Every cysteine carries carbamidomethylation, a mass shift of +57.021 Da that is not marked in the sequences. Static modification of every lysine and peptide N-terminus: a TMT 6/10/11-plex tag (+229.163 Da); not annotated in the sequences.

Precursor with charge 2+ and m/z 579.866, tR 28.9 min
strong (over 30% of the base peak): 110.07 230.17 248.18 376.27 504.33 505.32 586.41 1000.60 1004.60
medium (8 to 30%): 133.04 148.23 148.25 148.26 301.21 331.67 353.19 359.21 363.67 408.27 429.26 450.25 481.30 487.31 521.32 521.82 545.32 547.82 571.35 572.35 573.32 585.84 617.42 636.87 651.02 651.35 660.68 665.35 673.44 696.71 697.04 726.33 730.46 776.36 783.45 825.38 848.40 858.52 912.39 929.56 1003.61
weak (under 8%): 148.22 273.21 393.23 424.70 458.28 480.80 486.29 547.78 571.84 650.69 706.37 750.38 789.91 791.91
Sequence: AQGSPLK
Confidence: firm, 99%
Could also be: none
Chemical formula: C46[13C]8H93N11[15N]2O14; Explained intensity: 32%; Bond coverage: 5 of 6; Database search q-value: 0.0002; Order not fixed by the main ion series: P5-L6
Peak identities: 230.17 (tag ion) | 376.27 (y1) | 586.41 (y3) | 301.21 (b1) | 573.32 (b4) | 730.46 (y5) | 858.52 (y6) | 429.26 (b2) | 571.35 (prec-NH3(2+)) | 783.45 (b6) | 545.32 (a4) | 673.44 (y4) | 273.21 (a1) | 486.29 (b3)

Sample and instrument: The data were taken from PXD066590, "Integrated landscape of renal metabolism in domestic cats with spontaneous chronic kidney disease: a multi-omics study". The sample derives from Felis catus. The proteins were cleaved with trypsin. Instrument: Orbitrap Fusion Lumos.